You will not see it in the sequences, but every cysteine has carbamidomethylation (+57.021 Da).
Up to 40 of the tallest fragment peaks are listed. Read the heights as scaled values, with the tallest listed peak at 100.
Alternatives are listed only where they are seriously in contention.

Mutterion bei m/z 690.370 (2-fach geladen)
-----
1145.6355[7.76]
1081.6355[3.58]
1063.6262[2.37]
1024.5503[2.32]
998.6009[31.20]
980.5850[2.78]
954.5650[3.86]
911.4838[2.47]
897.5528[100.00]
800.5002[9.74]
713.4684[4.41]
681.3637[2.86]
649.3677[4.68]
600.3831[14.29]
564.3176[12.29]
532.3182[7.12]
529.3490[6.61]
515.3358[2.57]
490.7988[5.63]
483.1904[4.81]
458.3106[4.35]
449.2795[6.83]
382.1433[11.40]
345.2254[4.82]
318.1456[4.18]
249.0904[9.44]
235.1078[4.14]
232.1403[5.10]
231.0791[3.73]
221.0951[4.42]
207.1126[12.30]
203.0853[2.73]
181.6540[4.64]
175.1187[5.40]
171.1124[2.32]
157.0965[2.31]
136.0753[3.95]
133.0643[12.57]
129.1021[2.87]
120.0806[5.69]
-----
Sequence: SFM[Oxidation]TPSIAALLGR
Probability: 99%
Monoisotopic mass: 1378.7279 Da; Intensity explained: 84%; Cleavages seen: 11 of 12; Observed mass: 1378.725 Da
Matched peaks:
-----
1145.6355[7.76] "y11"
1081.6355[3.58] "y11-CH4SO"
1063.6262[2.37] "none"
1024.5503[2.32] "none"
998.6009[31.20] "y10"
980.5850[2.78] "y10-H2O"
954.5650[3.86] "none"
911.4838[2.47] "none"
897.5528[100.00] "y9"
800.5002[9.74] "y8"
713.4684[4.41] "y7"
681.3637[2.86] "p-H2O++"
649.3677[4.68] "none"
600.3831[14.29] "y6"
564.3176[12.29] "y11-H2O++"
532.3182[7.12] "none"
529.3490[6.61] "y5"
515.3358[2.57] "none"
490.7988[5.63] "y10-H2O++"
483.1904[4.81] "b4"
458.3106[4.35] "y4"
449.2795[6.83] "y9++"
382.1433[11.40] "b3"
345.2254[4.82] "y3"
318.1456[4.18] "b3-CH4SO"
249.0904[9.44] "int(M[Oxidation]T)"
235.1078[4.14] "b2"
232.1403[5.10] "y2"
231.0791[3.73] "int(M[Oxidation]T-H2O)"
221.0951[4.42] "int(M[Oxidation]T-CO)"
207.1126[12.30] "a2"
203.0853[2.73] "none"
181.6540[4.64] "none"
175.1187[5.40] "y1"
171.1124[2.32] "int(LG)"
157.0965[2.31] "none"
136.0753[3.95] "none"
133.0643[12.57] "none"
129.1021[2.87] "none"
120.0806[5.69] "imm. F"
-----

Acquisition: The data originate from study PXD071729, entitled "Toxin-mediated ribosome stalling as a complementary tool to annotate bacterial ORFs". organism=Mycobacterium tuberculosis H37Rv. The peptides result from digestion with trypsin. Instrument used: Orbitrap Eclipse.